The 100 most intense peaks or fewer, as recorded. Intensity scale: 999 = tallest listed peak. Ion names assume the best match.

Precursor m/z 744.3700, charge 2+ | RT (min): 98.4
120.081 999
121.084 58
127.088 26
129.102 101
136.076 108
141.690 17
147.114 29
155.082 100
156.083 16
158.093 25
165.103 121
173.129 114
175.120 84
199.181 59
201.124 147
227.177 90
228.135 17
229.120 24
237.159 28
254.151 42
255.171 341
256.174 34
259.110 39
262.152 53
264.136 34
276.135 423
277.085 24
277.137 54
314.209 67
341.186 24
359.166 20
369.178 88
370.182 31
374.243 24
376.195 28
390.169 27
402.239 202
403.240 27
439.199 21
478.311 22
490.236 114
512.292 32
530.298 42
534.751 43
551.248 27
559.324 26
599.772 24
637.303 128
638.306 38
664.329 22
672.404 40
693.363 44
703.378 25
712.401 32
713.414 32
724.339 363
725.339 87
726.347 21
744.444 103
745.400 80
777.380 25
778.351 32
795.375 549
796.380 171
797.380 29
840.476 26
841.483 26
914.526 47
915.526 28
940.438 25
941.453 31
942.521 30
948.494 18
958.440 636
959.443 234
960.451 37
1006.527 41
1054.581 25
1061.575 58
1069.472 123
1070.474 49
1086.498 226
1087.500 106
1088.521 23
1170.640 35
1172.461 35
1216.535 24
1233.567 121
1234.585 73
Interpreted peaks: 175.120 -> y1+ +R, 262.152 -> y2+ +S, 376.195 -> y3+ +N, 490.236 -> y4+ +N, 637.303 -> y5+ +F, 724.339 -> y6+ +S, 795.375 -> y7+ +A, 958.440 -> y8+ +Y, 1086.498 -> y9+ +Q, 1233.567 -> y10+ +F, 255.171 -> b2+ +(fo)-LI, 402.239 -> b3+ +F, 530.298 -> b4+ +Q, 693.363 -> b5+ +Y, 158.093 -> y1-NH3+, 359.166 -> y3-NH3+, 778.351 -> y7-NH3+, 940.438 -> y8-H2O+, 1069.472 -> y9-NH3+, 534.751 -> y9-H2O++, 1216.535 -> y10-NH3+, 237.159 -> b2-H2O+, 512.292 -> b4-H2O+, 227.177 -> a2+, 374.243 -> a3+, 276.135 -> internal FQ, 439.199 -> internal FQY, 120.081 -> immonium F, 136.076 -> immonium Y, 121.084 -> immonium F 13C, 256.174 -> b2+ 13C, 277.137 -> internal FQ 13C, 403.240 -> b3+ 13C, 638.306 -> y5+ 13C, 725.339 -> y6+ 13C, 726.347 -> y6+ 13C2, 796.380 -> y7+ 13C, 797.380 -> y7+ 13C2, 959.443 -> y8+ 13C, 960.451 -> y8+ 13C2, 1070.474 -> y9-NH3+ 13C, 1087.500 -> y9+ 13C
Proposed sequence: (fo)-LIFQYASFNNSR
Confidence: probable, 85%
Modified residues: formylation on the N-terminus
Formula: C68H98N18O20
Precursor mass error: +3.3 ppm
Explained intensity: 74%
Bonds covered: 10 of 11
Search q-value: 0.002
Order not fixed by the main ion series: L1-I2

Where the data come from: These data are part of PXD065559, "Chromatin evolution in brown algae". Sample conditions: organism: Undaria pinnatifida; medium: Provasoli enriched seawater; extract: acid-extracted histones, in-gel trypsin digest; method: Orbitrap Astral, data-dependent acquisition. Proteolysis: trypsin. Precursors were fragmented using HCD.